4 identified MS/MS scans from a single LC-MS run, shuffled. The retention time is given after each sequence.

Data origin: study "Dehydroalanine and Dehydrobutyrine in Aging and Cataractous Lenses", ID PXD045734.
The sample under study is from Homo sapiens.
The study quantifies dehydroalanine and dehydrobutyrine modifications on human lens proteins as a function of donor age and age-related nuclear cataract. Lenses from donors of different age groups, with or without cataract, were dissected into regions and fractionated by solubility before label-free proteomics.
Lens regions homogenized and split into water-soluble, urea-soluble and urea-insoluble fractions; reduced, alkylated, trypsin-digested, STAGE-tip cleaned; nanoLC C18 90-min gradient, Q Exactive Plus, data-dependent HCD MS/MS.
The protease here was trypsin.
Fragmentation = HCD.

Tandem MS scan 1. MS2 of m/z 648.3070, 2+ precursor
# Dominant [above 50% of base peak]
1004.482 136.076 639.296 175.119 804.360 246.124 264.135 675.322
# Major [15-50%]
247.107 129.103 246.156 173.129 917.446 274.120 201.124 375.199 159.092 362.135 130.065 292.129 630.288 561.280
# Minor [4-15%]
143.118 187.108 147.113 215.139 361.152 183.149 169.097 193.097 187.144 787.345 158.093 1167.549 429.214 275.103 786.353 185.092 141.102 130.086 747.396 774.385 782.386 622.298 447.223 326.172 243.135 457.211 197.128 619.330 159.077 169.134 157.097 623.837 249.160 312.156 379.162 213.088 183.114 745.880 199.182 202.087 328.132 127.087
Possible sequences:
  QYSLQ(deam)NWEAR: almost certain
Annotation: 136.076 is imm Y; 158.093 is y1-NH3; 159.092 is imm W; 173.129 is int(SL-CO); 175.119 is y1; 183.114 is int(SL-H2O); 201.124 is int(SL); 215.139 is int(LQ(deam)-CO); 243.135 is int(LQ(deam)); 246.156 is y2; 264.135 is a2; 274.120 is b2-H2O; 275.103 is b2-NH3; 292.129 is b2; 361.152 is b3-H2O; 362.135 is b3-NH3; 375.199 is y3; 379.162 is b3; 561.280 is y4; 639.296 is precursor-H2O 2+; 675.322 is y5; 786.353 is y6-H2O; 787.345 is y6-NH3; 804.360 is y6; 917.446 is y7; 1004.482 is y8; 1167.549 is y9
RT (min): 43.3

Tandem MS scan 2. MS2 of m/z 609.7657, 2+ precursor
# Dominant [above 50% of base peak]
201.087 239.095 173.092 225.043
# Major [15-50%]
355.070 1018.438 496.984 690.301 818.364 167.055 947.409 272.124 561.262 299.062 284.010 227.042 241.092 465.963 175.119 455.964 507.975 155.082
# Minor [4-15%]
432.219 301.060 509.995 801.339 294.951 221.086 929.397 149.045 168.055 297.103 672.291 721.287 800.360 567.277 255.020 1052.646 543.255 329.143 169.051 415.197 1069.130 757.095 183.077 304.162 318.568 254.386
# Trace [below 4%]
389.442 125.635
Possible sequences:
  AEAEQQ(deam)Q(deam)QER: highly likely
Annotation: 173.092 is a2; 175.119 is y1; 183.077 is b2-H2O; 201.087 is b2; 272.124 is b3; 304.162 is y2; 329.143 is int(AEQ); 415.197 is y3-NH3; 432.219 is y3; 543.255 is y4-H2O; 561.262 is y4; 672.291 is y5-H2O; 690.301 is y5; 800.360 is y6-H2O; 801.339 is y6-NH3; 818.364 is y6; 929.397 is y7-H2O; 947.409 is y7; 1018.438 is y8
RT (min): 17.5

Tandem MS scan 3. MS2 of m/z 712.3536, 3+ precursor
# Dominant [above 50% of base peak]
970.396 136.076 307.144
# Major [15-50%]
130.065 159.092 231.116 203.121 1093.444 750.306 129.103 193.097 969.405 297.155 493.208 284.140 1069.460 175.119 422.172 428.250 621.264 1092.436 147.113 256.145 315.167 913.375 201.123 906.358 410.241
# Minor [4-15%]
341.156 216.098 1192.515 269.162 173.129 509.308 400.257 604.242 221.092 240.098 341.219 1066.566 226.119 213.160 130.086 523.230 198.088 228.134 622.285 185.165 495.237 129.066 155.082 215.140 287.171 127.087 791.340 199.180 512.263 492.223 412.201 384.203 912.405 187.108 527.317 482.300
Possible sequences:
  AGSVLVQAGPWVGYEQAN(deam)C(cam)K: highly likely
Annotation: 127.087 is int(GP-CO); 129.066 is b2; 129.103 is y1-H2O; 130.086 is y1-NH3; 136.076 is imm Y; 147.113 is y1; 155.082 is int(GP); 159.092 is imm W; 185.165 is int(VL-CO); 187.108 is int(SV); 193.097 is int(GY-CO); 198.088 is b3-H2O; 213.160 is int(VL); 216.098 is b3; 221.092 is int(GY); 226.119 is int(AGP); 228.134 is int(VQ); 256.145 is int(PW-CO); 284.140 is int(PW); 287.171 is a4; 297.155 is b4-H2O; 307.144 is y2; 315.167 is b4; 341.219 is int(LVQ); 400.257 is a5; 410.241 is b5-H2O; 412.201 is int(AGPW); 422.172 is y3; 428.250 is b5; 493.208 is y4; 509.308 is b6-H2O; 527.317 is b6; 604.242 is y5-NH3; 621.264 is y5; 750.306 is y6; 913.375 is y7; 970.396 is y8; 1066.566 is b11; 1069.460 is y9
RT (min): 49.4

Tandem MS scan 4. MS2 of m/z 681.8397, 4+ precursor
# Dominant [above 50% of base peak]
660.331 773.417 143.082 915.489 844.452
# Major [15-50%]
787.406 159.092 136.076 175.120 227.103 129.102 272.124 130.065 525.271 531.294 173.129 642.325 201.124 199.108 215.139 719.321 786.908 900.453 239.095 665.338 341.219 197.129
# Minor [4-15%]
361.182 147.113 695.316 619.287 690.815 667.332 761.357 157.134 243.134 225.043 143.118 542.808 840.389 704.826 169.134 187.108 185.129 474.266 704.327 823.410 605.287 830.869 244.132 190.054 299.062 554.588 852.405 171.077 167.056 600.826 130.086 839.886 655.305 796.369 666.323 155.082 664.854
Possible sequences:
  AAEPERPADEGWAGATSLAALQ(deam)GLGER: almost certain
Annotation: 143.082 is b2; 157.134 is int(LA-CO); 159.092 is imm W; 173.129 is int(SL-CO); 175.120 is y1; 185.129 is int(LA); 199.108 is int(EP-CO); 201.124 is int(SL); 215.139 is int(LQ(deam)-CO); 227.103 is int(EP); 243.134 is int(LQ(deam)); 244.132 is a3; 272.124 is b3; 361.182 is y3; 474.266 is y4; 531.294 is y5; 642.325 is y6-H2O; 655.305 is b12 2+; 660.331 is y6; 666.323 is int(PERPAD); 690.815 is b13 2+; 719.321 is b14 2+; 773.417 is y7; 796.369 is b16-H2O 2+; 839.886 is b17-H2O 2+; 840.389 is b17-H2O 2+ 13C; 844.452 is y8; 915.489 is y9
RT (min): 50.7